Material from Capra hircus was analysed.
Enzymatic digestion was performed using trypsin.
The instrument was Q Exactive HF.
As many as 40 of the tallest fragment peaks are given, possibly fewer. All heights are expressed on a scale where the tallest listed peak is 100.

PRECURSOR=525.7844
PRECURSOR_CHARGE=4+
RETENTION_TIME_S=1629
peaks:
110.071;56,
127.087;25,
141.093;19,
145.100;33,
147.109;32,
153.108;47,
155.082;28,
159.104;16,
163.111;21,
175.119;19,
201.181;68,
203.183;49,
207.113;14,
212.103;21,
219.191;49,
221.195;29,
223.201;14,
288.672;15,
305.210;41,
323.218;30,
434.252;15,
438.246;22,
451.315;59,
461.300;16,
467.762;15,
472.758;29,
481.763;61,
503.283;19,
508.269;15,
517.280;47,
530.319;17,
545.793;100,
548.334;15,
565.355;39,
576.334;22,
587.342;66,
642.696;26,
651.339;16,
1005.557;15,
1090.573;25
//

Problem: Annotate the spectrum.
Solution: 545.79 = b8(2+); 481.76 = b6(2+); 451.32 = y1; 517.28 = b7(2+); 305.21 = intact tag; 565.36 = y2; 472.76 = b6-H2O(2+); 1090.57 = b8; 576.33 = b2; 438.25 = b5(2+); 651.34 = b10(2+); 548.33 = y2-NH3; 508.27 = b7-H2O(2+); 288.67 = b2(2+)

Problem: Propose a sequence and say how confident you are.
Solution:
1. [+304.2054]-RDTPTSAGPNSFNK[+304.2054] - 99%

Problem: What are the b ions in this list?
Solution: b2, b5, b6, b7, b8 and b10.

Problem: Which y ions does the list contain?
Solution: y1 and y2.